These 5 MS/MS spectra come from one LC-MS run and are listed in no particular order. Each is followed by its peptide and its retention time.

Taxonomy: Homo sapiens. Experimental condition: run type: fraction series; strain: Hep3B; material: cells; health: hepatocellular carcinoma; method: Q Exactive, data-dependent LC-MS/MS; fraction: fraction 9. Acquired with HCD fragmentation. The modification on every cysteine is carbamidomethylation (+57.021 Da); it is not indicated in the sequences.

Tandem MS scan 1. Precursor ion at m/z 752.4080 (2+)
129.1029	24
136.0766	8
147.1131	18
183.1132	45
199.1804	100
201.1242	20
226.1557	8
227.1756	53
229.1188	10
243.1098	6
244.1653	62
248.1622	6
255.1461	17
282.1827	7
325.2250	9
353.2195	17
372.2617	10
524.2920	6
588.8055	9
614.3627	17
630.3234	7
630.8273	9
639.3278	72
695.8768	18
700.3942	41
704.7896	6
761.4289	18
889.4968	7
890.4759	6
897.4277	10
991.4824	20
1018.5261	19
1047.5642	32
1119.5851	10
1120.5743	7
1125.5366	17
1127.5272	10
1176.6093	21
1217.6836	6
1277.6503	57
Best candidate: LITGTEQFNQKPK 90%
Marked peaks: 147.1131 y1, 244.1653 y2, 372.2617 y3, 614.3627 y5, 761.4289 y6, 889.4968 y7, 1018.5261 y8, 1119.5851 y9, 1176.6093 y10, 588.8055 y10^2, 1277.6503 y11, 639.3278 y11^2, 695.8768 y12^2, 227.1756 b2, 890.4759 b8, 630.8273 b11^2, 129.1029 y1-H2O, 226.1557 y2-H2O, 630.3234 y11-H2O^2, 199.1804 a2, 243.1098 int(NQ)
RT (min): 19.4

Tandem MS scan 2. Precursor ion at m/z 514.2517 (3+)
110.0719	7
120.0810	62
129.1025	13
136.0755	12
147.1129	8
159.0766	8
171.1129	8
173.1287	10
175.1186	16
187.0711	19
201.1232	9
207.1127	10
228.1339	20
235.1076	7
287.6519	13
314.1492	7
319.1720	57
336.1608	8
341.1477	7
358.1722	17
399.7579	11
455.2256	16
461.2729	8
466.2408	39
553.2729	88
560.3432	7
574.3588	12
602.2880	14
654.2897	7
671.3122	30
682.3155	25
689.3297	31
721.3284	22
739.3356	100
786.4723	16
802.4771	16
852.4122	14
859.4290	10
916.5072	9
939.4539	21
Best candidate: KDNPFSLGESFGSR 99%
Marked peaks: 175.1186 y1, 319.1720 y3, 466.2408 y4, 553.2729 y5, 682.3155 y6, 739.3356 y7, 852.4122 y8, 939.4539 y9, 358.1722 b3, 455.2256 b4, 602.2880 b5, 689.3297 b6, 859.4290 b8, 721.3284 y7-H2O, 341.1477 b3-NH3, 671.3122 b6-H2O, 336.1608 b6-H2O^2, 159.0766 int(GE-CO), 171.1129 int(LG), 173.1287 int(SL-CO), 187.0711 int(GE), 201.1232 int(SL), 207.1127 int(FS-CO), 235.1076 int(FS), 120.0810 imm F
RT (min): 31.1

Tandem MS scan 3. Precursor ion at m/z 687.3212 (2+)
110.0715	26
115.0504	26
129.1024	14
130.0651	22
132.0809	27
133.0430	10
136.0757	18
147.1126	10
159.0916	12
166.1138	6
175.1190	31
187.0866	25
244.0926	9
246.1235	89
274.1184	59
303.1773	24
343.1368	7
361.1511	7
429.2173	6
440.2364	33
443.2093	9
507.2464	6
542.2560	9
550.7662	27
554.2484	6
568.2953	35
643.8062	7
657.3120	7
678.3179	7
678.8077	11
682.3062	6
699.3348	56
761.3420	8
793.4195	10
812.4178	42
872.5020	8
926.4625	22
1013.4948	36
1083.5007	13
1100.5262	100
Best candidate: SWSSNLMQHQR 99%
Marked peaks: 175.1190 y1, 303.1773 y2, 440.2364 y3, 568.2953 y4, 699.3348 y5, 812.4178 y6, 926.4625 y7, 1013.4948 y8, 507.2464 y8^2, 1100.5262 y9, 550.7662 y9^2, 643.8062 y10^2, 274.1184 b2, 361.1511 b3, 682.3062 y5-NH3, 1083.5007 y9-NH3, 542.2560 y9-NH3^2, 343.1368 b3-H2O, 246.1235 a2, 678.3179 precursor-H2O^2, 678.8077 precursor-NH3^2, 110.0715 imm H, 159.0916 imm W
RT (min): 22.8

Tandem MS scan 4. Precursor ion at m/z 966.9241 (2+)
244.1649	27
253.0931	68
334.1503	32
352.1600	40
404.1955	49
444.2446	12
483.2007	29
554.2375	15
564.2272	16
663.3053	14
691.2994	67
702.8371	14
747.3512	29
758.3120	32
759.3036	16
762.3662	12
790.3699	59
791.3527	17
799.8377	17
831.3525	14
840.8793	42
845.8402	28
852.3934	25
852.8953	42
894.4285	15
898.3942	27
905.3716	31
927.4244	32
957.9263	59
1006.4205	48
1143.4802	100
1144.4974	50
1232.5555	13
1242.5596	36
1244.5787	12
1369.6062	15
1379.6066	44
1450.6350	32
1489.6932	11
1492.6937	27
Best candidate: HDVMAHVHTFGHCCPK 99%
Marked peaks: 244.1649 y2, 404.1955 y3, 564.2272 y4, 758.3120 y6, 905.3716 y7, 1006.4205 y8, 1143.4802 y9, 1242.5596 y10, 1379.6066 y11, 1450.6350 y12, 791.3527 y13^2, 840.8793 y14^2, 898.3942 y15^2, 253.0931 b2, 352.1600 b3, 483.2007 b4, 554.2375 b5, 691.2994 b6, 790.3699 b7, 927.4244 b8, 1232.5555 b11, 1369.6062 b12, 334.1503 b3-H2O, 663.3053 a6, 762.3662 a7, 957.9263 precursor-H2O^2
RT (min): 16.1

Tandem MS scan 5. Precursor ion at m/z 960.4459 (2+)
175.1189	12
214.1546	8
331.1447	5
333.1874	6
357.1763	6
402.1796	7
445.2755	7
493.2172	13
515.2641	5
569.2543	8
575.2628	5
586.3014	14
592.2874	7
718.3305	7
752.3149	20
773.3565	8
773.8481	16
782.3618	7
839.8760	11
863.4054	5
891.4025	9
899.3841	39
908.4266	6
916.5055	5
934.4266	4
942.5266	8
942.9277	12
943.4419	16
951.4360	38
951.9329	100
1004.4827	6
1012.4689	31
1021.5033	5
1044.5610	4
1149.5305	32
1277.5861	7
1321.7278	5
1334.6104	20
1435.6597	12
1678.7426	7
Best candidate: QLDQTGQHLFCVCGTR 99%
Marked peaks: 175.1189 y1, 333.1874 y3, 493.2172 y4, 592.2874 y5, 752.3149 y6, 899.3841 y7, 1012.4689 y8, 1149.5305 y9, 575.2628 y9^2, 1277.5861 y10, 1334.6104 y11, 1435.6597 y12, 718.3305 y12^2, 782.3618 y13^2, 1678.7426 y14, 839.8760 y14^2, 357.1763 b3, 908.4266 b8, 1021.5033 b9, 773.3565 y13-H2O^2, 773.8481 y13-NH3^2, 569.2543 b5-NH3, 891.4025 b8-NH3, 1004.4827 b9-NH3, 214.1546 a2, 951.4360 precursor-H2O^2, 951.9329 precursor-NH3^2
RT (min): 27.5